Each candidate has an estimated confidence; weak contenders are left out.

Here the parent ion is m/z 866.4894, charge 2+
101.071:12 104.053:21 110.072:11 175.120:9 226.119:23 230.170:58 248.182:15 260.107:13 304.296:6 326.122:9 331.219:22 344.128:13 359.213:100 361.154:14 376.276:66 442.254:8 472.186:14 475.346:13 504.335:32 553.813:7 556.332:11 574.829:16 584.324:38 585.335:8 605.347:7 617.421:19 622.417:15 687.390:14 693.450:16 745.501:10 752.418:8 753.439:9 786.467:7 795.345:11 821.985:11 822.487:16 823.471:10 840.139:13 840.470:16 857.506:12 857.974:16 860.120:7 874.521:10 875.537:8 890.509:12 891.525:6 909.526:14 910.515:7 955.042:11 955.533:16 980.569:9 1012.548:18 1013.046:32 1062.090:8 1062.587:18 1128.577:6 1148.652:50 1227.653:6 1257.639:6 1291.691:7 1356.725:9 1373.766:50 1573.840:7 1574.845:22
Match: (tmt)-EPQPAASEAFVK(tmt)
Reliability: secure, 99%
Elemental formula: C73[13C]8H128N16[15N]2O23
Backbone bonds with an ion: 9 of 11
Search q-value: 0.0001
Precursor neutral mass: 1730.964 Da
Order not fixed by the main ion series: P2-Q3, P4-A5
Peak labels: 101.071 imm(Q) | 226.119 internal PQ | 230.170 intact tag | 331.219 a(1) | 359.213 b(1) | 376.276 y(1) | 475.346 y(2) | 556.332 a(3) | 574.829 y(9)++ | 584.324 b(3) | 622.417 y(3) | 687.390 y(11)++ | 693.450 y(4) | 752.418 b(5) | 822.487 y(5) | 857.974 p-NH3++ | 891.525 y(6)-H2O | 909.526 y(6) | 980.569 y(7) | 1148.652 y(9) | 1257.639 b(10) | 1356.725 b(11) | 1373.766 y(11)

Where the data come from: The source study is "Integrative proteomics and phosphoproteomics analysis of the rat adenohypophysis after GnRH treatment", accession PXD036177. Sampled organism(s): Rattus norvegicus. Experimental condition: material: adenohypophysis; multiplexed conditions: negative control and GnRH (gonadorelin) treated. Digestion enzyme: trypsin. Mass spectrometer Q Exactive HF, fragmentation HCD.